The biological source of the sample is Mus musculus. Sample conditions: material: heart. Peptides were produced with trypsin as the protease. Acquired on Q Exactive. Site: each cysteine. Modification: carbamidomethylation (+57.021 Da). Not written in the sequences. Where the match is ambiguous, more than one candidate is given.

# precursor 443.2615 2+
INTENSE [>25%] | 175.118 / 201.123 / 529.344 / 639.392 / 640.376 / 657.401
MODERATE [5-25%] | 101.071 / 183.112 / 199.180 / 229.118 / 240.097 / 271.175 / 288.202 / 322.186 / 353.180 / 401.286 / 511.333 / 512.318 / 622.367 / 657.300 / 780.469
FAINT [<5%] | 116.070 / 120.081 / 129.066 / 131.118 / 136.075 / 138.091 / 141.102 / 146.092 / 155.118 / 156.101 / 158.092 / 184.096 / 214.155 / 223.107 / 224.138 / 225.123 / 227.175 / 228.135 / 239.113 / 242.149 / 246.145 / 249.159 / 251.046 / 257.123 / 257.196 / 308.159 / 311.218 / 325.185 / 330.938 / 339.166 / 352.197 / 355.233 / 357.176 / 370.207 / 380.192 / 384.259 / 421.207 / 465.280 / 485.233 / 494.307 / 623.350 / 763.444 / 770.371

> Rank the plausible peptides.
1) DLQQLLR: secure

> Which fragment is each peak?
y1 = 175.118 | y2 = 288.202 | y3 = 401.286 | y4 = 529.344 | y5 = 657.401 | b2 = 229.118 | b3 = 357.176 | b4 = 485.233 | y1-NH3 = 158.092 | y2-NH3 = 271.175 | y3-NH3 = 384.259 | y4-H2O = 511.333 | y4-NH3 = 512.318 | y5-NH3 = 640.376 | b3-H2O = 339.166 | a2 = 201.123 | internal-LL-CO = 199.180 | internal-LQ-CO = 214.155 | internal-LL = 227.175 | internal-LQ = 242.149 | internal-QQ = 257.123 | internal-QLL = 355.233 | internal-LQQ = 370.207 | imm Q = 101.071

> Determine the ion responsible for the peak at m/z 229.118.
Ion: b2. m/z: 229.118. Corresponds to the first 2 residues (DL), charge 1+.